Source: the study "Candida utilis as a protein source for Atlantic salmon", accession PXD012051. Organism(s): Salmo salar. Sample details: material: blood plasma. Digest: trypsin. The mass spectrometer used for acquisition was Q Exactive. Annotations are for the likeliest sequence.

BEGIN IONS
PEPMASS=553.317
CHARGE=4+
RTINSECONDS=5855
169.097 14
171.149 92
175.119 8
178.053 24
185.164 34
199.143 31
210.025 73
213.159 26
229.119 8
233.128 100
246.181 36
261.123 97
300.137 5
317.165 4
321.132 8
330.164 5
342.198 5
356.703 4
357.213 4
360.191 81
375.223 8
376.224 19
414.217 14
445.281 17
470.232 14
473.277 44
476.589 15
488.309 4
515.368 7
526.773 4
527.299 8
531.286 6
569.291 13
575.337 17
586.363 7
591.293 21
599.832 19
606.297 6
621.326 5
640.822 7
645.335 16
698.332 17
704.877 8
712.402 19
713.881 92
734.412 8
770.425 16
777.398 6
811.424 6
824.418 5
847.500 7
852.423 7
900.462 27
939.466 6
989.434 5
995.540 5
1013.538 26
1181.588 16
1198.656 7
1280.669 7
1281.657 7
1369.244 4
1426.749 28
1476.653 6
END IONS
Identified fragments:
246.181  y2
375.223  y3
488.309  y4
575.337  y5
712.402  y6
356.703  y6(2+)
900.462  y8
1013.538  y9
1198.656  y10
599.832  y10(2+)
1426.749  y12
713.881  y12(2+)
770.425  y13(2+)
199.143  b2
357.213  y3-H2O
995.540  y9-H2O
704.877  y12-H2O(2+)
171.149  a2
330.164  int SIE
360.191  int VPY
376.224  int YVI
414.217  int PMK(+57.02)
473.277  int PYVI
527.299  int IPMK(+57.02)
586.363  int PYVII
Best candidate: VVPYVIIPMK(+57.02)LGMHSIEVK
Conf.: good, 90%
Next best: nothing close
PTMs: carbamidomethylation on K10; Molecular formula: C103H172N24O25S2; Share of listed intensity explained: 49%; Bond coverage: 11 of 18; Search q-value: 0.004; Neutral mass: 2209.239 Da; Order taken from the database: P3-I6, P8-M9, G12-M13, V18-K19